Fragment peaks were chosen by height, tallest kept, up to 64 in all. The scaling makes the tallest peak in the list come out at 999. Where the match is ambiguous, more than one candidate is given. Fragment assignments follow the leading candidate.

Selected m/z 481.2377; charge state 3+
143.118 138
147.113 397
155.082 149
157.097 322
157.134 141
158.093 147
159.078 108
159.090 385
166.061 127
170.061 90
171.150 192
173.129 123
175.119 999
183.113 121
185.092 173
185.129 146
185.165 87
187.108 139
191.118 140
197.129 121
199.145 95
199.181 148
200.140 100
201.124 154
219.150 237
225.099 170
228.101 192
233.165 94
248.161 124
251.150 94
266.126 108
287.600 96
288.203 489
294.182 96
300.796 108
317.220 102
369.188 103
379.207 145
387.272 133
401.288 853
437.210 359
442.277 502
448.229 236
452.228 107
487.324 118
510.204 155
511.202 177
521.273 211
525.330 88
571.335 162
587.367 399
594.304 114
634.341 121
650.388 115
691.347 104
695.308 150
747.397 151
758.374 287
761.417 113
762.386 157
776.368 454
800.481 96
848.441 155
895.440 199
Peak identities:
- y1 +R, 175.119
- y2 +I, 288.203
- y3 +L, 401.288
- y4 +W, 587.367
- y5 +C(+57.02), 747.397
- b2 +VS, 187.108
- b4 +HQ, 452.228
- b7 +AGD, 695.308
- y1-17, 158.093
- W immonium, 159.090
Shortlist:
- VSHQAGDC(+57.02)WLIR | 99%
Mods: carbamidomethylation on C8
Matched intensity: 30%
Backbone bonds with an ion: 7 of 11
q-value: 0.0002
Protein: Major vault protein (Mvp, Q62667)

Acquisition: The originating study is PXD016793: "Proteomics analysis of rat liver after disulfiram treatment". Biological source: Rattus norvegicus. Experimental condition: strain: Sprague-Dawley; material: liver; treatment: none (standard diet alone); dose: 0 mg/kg body weight; medium: standard diet; time: 12 weeks. The protease used was trypsin. Mass spectrometer: Q Exactive. Fragmentation method: HCD.